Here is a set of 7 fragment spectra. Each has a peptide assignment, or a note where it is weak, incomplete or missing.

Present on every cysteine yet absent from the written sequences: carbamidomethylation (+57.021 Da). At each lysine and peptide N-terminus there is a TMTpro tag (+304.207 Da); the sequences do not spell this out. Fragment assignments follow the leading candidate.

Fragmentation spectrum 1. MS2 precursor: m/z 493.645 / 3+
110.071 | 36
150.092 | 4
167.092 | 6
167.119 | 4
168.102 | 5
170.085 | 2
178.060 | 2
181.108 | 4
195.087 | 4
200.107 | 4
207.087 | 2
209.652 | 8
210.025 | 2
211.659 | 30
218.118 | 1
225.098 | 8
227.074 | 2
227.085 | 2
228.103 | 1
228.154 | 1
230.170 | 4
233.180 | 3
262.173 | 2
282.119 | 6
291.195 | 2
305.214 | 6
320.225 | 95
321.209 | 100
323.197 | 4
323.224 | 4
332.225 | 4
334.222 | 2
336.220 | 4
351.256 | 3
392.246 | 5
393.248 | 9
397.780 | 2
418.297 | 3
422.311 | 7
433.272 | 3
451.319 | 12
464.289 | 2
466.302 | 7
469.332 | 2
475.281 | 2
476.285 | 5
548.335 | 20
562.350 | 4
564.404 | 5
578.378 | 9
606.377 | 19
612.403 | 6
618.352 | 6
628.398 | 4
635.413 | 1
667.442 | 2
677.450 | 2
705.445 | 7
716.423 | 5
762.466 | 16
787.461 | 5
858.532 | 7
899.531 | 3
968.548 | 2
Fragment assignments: -
Suggested sequence: none found
Observed mass: 1477.913 Da

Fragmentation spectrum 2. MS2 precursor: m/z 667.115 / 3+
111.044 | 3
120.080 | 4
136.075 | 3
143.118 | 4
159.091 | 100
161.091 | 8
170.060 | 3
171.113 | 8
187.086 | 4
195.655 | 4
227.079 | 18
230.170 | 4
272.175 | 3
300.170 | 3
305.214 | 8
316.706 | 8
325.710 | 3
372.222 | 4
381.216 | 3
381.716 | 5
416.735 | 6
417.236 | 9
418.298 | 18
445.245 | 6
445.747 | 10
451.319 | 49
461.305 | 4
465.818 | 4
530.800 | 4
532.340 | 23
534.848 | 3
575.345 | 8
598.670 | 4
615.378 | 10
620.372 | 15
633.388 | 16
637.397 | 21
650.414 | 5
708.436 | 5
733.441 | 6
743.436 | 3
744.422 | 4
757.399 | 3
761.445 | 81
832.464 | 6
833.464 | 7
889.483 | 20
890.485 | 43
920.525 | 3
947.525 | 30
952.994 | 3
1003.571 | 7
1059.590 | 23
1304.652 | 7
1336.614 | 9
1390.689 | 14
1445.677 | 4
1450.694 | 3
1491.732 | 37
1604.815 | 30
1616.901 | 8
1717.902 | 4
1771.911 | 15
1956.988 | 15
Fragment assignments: -
Suggested sequence: unassigned
Observed mass: 1998.323 Da

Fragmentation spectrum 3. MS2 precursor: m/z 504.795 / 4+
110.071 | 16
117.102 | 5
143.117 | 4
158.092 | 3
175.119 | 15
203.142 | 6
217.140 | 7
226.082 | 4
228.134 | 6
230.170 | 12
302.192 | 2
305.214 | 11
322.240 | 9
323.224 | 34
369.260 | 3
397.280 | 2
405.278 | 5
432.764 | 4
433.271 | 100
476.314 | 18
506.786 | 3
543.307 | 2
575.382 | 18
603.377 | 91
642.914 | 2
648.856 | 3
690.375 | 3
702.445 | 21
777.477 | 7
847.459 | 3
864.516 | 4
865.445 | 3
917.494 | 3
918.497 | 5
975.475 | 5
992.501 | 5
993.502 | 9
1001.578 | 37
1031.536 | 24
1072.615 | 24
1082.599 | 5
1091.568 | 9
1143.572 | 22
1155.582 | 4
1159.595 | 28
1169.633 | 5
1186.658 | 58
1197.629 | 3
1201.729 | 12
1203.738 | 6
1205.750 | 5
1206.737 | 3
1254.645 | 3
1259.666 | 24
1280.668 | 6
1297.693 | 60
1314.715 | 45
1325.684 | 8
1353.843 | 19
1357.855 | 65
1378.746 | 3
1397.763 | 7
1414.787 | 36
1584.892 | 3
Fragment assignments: -
Suggested sequence: no confident match
Observed mass: 2015.151 Da

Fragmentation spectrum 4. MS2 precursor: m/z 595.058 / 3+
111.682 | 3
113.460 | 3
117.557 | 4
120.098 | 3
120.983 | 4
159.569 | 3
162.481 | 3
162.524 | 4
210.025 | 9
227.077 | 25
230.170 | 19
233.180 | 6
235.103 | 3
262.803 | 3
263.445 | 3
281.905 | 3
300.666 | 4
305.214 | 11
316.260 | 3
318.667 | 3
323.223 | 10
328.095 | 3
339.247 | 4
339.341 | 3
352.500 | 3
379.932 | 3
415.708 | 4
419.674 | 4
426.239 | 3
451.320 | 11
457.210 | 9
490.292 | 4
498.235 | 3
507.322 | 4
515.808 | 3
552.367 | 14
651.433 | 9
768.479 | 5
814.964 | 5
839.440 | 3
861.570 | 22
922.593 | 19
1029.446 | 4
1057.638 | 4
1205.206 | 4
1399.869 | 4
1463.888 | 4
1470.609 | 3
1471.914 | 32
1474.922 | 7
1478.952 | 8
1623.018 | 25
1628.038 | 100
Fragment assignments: -
Suggested sequence: no confident match
Observed mass: 1782.152 Da

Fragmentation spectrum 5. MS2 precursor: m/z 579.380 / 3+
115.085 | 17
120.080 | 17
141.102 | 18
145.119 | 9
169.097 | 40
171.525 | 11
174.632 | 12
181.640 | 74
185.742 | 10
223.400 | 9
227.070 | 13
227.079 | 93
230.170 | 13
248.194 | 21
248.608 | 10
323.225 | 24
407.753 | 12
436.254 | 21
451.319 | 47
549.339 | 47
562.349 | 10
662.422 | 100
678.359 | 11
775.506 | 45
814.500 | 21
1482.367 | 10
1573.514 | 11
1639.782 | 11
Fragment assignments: -
Suggested sequence: unknown
Observed mass: 1735.118 Da

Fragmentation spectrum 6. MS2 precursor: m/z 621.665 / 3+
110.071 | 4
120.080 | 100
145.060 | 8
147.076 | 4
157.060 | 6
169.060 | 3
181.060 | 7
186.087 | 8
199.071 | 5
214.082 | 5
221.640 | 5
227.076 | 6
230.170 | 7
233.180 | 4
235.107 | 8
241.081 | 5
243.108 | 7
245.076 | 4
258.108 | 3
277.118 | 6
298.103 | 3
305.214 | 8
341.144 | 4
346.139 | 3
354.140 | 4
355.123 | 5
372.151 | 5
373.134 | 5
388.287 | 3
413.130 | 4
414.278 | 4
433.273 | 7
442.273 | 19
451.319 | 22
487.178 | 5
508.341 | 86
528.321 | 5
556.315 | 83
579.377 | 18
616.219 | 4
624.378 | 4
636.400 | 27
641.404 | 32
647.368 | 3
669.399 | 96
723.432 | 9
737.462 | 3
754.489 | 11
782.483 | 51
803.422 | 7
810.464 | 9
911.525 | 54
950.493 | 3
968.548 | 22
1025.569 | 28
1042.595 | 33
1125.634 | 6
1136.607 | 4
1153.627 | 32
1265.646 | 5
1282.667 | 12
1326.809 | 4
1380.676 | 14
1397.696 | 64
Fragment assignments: -
Suggested sequence: no peptide assigned
Observed mass: 1861.973 Da

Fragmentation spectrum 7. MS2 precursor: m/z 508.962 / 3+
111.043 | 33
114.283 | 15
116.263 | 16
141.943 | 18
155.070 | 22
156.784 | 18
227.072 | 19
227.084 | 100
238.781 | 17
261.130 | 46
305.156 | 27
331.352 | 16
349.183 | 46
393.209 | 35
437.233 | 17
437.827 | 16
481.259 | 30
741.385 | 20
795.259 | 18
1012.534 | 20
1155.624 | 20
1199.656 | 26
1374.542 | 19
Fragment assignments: -
Suggested sequence: unidentified
Observed mass: 1523.864 Da

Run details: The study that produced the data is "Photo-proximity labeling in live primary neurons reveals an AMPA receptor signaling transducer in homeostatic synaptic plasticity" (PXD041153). Sample from Rattus norvegicus. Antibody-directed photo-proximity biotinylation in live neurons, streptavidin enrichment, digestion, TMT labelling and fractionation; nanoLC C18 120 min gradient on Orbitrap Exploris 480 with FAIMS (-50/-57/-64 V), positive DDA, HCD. The proteins were cleaved with trypsin. The experiment used Orbitrap Exploris 480 as its mass spectrometer. Multiply charged fragments may be listed at their singly charged m/z, since the data were charge-deconvoluted.